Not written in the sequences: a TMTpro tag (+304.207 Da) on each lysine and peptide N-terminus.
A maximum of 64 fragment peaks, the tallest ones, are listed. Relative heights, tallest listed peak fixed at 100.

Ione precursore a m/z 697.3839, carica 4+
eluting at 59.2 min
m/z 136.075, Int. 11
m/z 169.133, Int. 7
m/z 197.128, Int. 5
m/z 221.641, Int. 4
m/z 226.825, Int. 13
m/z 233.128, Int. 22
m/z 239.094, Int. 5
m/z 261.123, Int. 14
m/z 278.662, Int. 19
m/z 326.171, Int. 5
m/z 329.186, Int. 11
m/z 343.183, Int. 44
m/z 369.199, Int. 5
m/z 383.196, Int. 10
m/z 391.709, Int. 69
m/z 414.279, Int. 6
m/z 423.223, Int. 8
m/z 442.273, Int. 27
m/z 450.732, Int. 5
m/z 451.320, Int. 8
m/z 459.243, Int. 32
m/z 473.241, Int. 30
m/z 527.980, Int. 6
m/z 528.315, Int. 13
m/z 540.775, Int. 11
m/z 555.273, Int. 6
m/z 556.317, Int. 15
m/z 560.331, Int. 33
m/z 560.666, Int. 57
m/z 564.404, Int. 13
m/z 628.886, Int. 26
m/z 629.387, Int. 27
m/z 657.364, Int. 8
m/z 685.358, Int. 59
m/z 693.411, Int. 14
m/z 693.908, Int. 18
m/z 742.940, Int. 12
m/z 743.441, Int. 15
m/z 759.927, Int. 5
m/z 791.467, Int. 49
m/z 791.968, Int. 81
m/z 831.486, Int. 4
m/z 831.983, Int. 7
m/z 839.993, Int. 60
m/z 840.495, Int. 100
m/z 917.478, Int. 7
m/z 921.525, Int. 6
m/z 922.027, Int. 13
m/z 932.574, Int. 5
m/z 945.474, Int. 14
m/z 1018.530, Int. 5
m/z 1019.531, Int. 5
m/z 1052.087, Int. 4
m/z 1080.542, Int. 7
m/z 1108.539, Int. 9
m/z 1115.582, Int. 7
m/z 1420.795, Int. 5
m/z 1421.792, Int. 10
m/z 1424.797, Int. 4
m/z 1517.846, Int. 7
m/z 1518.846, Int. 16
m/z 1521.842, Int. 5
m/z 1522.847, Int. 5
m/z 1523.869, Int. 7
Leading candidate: HNEPYYPPVEPARPVGDLK
ID confidence: 99%
Next best: none
Mods: only the fixed ones; Bond coverage: 13 of 18; Precursor neutral mass: 2785.506 Da; Order not fixed by the main ion series: P11-R13, P14-D17
What each peak is: 451.320 [y_1 +K] | 564.404 [y_2 +L] | 932.574 [y_6] | 628.886 [y_9++ +PAR] | 693.411 [y_10++ +E] | 742.940 [y_11++ +V] | 791.467 [y_12++ +P] | 527.980 [y_12+++] | 839.993 [y_13++ +P] | 560.331 [y_13+++] | 921.525 [y_14++ +Y] | 442.273 [b_1 +H] | 221.641 [b_1++] | 556.317 [b_2 +N] | 278.662 [b_2++] | 685.358 [b_3 +E] | 343.183 [b_3++] | 391.709 [b_4++ +P] | 945.474 [b_5 +Y] | 473.241 [b_5++] | 1108.539 [b_6 +Y] | 831.486 [y_13-NH3++] | 383.196 [b_4-NH3++] | 414.279 [a_1] | 657.364 [a_3] | 917.478 [a_5] | 1080.542 [a_6] | 169.133 [internal-PV-CO] | 197.128 [internal-PV] | 233.128 [internal-PY-CO] | 261.123 [internal-PY] | 326.171 [internal-PVE] | 423.223 [internal-PPVE] | 136.075 [Imm-Y] | 560.666 [y_13+++ iso1] | 629.387 [y_9++ iso1] | 693.908 [y_10++ iso1] | 743.441 [y_11++ iso1] | 791.968 [y_12++ iso1] | 831.983 [y_13-NH3++ iso1] | 840.495 [y_13++ iso1] | 922.027 [y_14++ iso1]

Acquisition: Digestion of the proteins employed trypsin. The instrument was Orbitrap Fusion Lumos.